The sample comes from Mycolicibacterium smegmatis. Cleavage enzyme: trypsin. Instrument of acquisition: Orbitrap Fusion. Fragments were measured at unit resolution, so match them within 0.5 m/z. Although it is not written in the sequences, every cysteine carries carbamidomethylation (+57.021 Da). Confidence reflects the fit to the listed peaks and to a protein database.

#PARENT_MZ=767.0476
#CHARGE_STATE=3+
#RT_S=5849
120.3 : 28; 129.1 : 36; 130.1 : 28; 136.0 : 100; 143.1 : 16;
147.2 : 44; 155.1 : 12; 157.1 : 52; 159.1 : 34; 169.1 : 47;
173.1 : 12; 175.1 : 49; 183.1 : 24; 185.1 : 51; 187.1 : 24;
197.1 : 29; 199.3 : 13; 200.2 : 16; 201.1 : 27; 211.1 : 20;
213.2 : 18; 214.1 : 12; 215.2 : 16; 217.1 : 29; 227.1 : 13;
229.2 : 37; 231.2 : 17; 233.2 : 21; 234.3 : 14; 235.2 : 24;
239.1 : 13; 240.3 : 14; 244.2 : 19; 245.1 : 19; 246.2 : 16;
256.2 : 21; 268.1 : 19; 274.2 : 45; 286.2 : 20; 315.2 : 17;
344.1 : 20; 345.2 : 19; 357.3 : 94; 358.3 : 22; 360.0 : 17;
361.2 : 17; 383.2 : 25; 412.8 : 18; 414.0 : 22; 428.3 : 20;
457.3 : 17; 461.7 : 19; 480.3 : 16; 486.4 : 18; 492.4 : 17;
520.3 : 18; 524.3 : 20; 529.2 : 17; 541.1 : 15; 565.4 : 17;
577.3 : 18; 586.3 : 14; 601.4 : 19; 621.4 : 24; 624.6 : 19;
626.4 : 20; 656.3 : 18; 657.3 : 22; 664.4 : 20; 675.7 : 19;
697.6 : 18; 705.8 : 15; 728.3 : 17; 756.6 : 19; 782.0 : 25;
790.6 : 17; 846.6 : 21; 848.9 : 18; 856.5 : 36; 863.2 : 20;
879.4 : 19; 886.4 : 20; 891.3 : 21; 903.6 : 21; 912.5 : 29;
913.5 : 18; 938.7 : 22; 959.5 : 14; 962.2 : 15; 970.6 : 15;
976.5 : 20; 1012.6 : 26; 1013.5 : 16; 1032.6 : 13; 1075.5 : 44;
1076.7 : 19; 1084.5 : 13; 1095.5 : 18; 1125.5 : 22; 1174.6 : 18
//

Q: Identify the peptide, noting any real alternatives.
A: LAAEQHDFYVLDEFTYPLK
Probability correct: 99%
Next best: none close

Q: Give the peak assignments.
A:
* 120.3 = imm(F)
* 129.1 = y1-H2O
* 136.0 = imm(Y)
* 147.2 = y1
* 157.1 = a2
* 185.1 = b2
* 256.2 = b3
* 357.3 = y3
* 358.3 = y3 M+1
* 383.2 = b7 2+
* 520.3 = y4
* 621.4 = y5
* 912.5 = b8
* 913.5 = b8 M+1
* 1012.6 = y8
* 1013.5 = y8 M+1
* 1075.5 = b9
* 1076.7 = b9 M+1
* 1125.5 = y9
* 1174.6 = b10

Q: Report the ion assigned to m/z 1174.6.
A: Peak m/z 1174.6 -> b10: the first 10 residues (LAAEQHDFYV), charge 1+.

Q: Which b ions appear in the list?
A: b2, b3, b7, b8, b9 and b10.

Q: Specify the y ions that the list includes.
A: y1, y3, y4, y5, y8 and y9.

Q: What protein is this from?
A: Cob(I)alamin adenosyltransferase (cobO, A0QVL5), residues 117 to 135 (other genes whose proteins hold it: 1).